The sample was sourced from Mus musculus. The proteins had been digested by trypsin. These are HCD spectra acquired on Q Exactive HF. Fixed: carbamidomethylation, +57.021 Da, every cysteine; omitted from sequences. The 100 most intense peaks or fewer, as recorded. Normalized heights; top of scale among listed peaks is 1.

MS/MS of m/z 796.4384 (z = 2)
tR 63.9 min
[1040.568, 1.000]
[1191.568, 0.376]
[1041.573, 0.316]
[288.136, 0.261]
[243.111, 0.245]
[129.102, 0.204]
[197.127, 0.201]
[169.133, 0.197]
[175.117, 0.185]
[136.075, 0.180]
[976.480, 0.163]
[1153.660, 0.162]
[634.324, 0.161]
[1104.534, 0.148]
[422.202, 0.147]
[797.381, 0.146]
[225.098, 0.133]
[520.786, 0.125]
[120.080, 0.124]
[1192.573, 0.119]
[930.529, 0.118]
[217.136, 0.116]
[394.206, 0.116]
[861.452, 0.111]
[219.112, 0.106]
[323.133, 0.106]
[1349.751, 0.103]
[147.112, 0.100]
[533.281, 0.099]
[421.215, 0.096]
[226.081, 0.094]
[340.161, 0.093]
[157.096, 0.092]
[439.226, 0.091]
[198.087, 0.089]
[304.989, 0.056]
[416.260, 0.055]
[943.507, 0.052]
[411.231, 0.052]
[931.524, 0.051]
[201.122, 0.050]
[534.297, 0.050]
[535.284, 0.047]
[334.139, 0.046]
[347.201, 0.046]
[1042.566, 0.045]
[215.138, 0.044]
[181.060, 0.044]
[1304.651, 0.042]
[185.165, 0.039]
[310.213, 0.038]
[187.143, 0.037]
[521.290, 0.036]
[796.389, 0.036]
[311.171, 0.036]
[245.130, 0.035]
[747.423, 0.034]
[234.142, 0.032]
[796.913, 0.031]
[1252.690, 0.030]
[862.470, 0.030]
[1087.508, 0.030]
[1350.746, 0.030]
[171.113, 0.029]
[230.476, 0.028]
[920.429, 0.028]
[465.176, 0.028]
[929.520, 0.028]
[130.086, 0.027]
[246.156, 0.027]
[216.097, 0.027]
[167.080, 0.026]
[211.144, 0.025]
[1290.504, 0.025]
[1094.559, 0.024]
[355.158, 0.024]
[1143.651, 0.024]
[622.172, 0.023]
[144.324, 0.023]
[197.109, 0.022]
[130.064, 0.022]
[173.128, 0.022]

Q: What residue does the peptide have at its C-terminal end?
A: The residue is arginine (R).

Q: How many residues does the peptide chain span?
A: 14 amino acid residues.

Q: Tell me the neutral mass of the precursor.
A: 1590.862 Da; that is (m/z − 1.00728) times 2.

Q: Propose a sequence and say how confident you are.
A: {"QNPVLPPTITDQIR": 0.99}

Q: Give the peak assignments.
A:
y1: 175.117
b2-H2O: 225.098
b2-NH3: 226.081
b2: 243.111
PVL internal: 310.213
NPV internal: 311.171
b3-NH3: 323.133
b3: 340.161
a4: 411.231
y3: 416.260
b4-H2O: 421.215
b4-NH3: 422.202
b4: 439.226
y9 2+: 520.786
y9 2+ iso1: 521.290
b5-H2O: 534.297
b5-NH3: 535.284
y8: 943.507
y9: 1040.568
y9 iso1: 1041.573
y10: 1153.660
y12: 1349.751
y12 iso1: 1350.746
Probable second peptide in the scan: GVMLSQDNITWTAR, charge 2, m/z 796.39; its peaks: b2 157.096, y2 246.156, b3 288.136, y3 347.201, y4 533.281, y5 634.324, y7 861.452, y8 976.480, y9 1104.534, y10 1191.568, y11 1304.651